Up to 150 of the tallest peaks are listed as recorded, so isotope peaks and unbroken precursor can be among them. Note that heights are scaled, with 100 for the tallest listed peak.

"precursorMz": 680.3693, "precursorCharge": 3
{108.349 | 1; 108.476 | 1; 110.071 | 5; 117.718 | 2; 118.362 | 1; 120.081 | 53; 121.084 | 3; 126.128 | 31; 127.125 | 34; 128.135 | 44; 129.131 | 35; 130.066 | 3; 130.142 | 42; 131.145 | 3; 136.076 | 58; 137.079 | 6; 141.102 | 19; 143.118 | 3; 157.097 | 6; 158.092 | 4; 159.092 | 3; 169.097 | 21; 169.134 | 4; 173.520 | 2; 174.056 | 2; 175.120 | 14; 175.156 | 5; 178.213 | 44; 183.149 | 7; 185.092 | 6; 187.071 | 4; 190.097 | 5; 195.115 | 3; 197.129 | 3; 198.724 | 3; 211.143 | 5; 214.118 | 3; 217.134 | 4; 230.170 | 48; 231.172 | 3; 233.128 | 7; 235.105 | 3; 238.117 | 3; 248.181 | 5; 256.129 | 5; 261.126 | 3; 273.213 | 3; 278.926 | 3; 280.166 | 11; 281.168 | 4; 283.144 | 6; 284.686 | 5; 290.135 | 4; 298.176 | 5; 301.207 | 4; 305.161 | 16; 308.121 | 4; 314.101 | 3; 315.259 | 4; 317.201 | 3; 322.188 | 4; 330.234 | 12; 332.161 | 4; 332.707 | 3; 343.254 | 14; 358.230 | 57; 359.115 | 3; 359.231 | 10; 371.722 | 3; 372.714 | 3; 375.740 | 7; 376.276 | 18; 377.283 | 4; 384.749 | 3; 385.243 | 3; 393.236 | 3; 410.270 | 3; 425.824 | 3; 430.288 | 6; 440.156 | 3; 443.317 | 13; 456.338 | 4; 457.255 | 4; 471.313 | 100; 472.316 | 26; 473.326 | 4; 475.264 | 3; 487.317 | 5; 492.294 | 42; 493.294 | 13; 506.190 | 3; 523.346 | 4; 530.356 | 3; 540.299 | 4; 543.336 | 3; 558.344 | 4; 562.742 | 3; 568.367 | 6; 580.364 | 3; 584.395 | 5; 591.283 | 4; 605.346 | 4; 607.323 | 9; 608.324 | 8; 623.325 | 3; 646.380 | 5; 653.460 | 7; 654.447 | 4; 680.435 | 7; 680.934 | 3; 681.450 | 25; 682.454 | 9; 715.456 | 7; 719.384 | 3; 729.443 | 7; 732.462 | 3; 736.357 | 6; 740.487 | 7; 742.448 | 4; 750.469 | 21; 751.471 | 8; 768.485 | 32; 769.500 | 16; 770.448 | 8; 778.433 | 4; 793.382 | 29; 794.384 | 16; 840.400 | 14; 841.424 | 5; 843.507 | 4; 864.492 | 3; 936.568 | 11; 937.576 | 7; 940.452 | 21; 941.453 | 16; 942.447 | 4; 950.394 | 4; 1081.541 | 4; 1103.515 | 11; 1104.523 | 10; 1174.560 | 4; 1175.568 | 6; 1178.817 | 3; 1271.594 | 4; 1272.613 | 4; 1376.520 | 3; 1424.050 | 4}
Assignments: {"120.081": "F immonium", "121.084": "F immonium M+1", "126.128": "reporter", "127.125": "reporter", "128.135": "reporter", "129.131": "reporter", "130.142": "reporter", "131.145": "reporter", "136.076": "Y immonium", "137.079": "Y immonium M+1", "141.102": "int(PA-CO)", "157.097": "int(SP-CO)", "158.092": "y1-NH3", "169.097": "int(PA)", "175.120": "y1", "183.149": "int(LP-CO)", "185.092": "int(SP)", "187.071": "int(GE)", "211.143": "int(LP)", "230.170": "cleaved tag", "231.172": "cleaved tag M+1", "238.117": "int(SPA-H2O)", "256.129": "int(SPA)", "280.166": "int(PLS-H2O)", "281.168": "int(PLS-H2O) M+1", "298.176": "int(PLS)", "305.161": "y2-NH3", "322.188": "y2", "330.234": "a1", "332.161": "int(PAY)", "358.230": "b1", "359.231": "b1 M+1", "443.317": "a2", "471.313": "b2", "472.316": "b2 M+1", "475.264": "y4-NH3", "492.294": "y4", "493.294": "y4 M+1", "568.367": "b3", "607.323": "y5", "736.357": "y6", "740.487": "a5", "750.469": "b5-H2O", "751.471": "b5-H2O M+1", "768.485": "b5", "793.382": "y7", "794.384": "y7 M+1", "841.424": "y15 2+", "936.568": "b7", "937.576": "b7 M+1", "940.452": "y8", "941.453": "y8 M+1", "1103.515": "y9", "1104.523": "y9 M+1", "1174.560": "y10", "1271.594": "y11"}
Leading candidate: [TMT6plex]-QLPLSPAYFGEDGIFR
Certainty: 0.90
PTMs: a TMT 6/10/11-plex tag on the N-terminus
Elemental formula: C93[13C]4H144N21[15N]O26
Calculated monoisotopic mass: 2038.0727 Da
Precursor mass error: +6.6 ppm
Share of listed intensity explained: 68%
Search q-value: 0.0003
Species: Mus musculus
Stretches of unproven order: L4-S5, G13-I14

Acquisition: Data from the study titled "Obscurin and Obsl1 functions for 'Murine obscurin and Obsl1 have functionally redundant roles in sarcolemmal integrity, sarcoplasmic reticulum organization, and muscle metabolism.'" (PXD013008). Sample organism: Mus musculus. Conditions of this sample: run type: fraction series; material: soleus muscle. The proteins underwent trypsin digestion. Fragmentation: HCD; instrument: LTQ Orbitrap Elite.